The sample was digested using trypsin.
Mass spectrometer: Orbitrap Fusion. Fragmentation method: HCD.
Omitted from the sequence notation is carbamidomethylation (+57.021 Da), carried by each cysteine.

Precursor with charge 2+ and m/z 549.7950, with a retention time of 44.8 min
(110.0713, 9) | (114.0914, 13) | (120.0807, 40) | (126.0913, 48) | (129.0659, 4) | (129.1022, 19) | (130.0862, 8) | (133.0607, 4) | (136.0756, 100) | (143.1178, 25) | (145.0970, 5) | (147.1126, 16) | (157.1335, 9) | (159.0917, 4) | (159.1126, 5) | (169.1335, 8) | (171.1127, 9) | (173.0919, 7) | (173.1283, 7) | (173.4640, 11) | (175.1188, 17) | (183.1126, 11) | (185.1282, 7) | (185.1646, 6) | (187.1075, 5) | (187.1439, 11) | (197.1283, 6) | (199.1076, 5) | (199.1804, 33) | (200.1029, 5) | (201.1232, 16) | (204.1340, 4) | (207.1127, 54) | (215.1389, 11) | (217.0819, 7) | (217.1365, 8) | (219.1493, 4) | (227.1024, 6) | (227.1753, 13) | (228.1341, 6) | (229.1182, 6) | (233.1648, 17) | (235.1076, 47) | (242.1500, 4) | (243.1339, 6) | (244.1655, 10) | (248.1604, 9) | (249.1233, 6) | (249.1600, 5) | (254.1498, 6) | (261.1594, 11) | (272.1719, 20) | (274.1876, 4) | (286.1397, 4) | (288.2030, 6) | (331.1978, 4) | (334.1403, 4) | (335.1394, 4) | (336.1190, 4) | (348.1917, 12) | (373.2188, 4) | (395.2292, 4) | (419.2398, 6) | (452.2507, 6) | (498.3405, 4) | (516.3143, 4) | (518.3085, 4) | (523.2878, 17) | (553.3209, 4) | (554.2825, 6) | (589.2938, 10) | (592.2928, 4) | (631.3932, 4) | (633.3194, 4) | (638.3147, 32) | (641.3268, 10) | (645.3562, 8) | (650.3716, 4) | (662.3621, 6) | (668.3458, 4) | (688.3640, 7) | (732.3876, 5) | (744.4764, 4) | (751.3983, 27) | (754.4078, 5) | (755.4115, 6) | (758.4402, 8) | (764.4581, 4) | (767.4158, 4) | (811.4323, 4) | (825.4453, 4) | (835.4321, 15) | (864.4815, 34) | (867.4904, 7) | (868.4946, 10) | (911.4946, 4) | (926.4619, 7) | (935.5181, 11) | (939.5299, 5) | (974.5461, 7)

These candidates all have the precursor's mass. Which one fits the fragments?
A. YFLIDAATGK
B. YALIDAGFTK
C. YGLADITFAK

It's B: YALIDAGFTK.

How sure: 0.99
Fragment annotation: 120.0807 imm F; 129.1022 y(1)-H2O; 130.0862 y(1)-NH3; 136.0756 imm Y; 147.1126 y(1); 207.1127 a(2); 235.1076 b(2); 248.1604 y(2); 348.1917 b(3); 395.2292 y(3); 452.2507 y(4); 523.2878 y(5); 638.3147 y(6); 751.3983 y(7); 864.4815 y(8); 935.5181 y(9)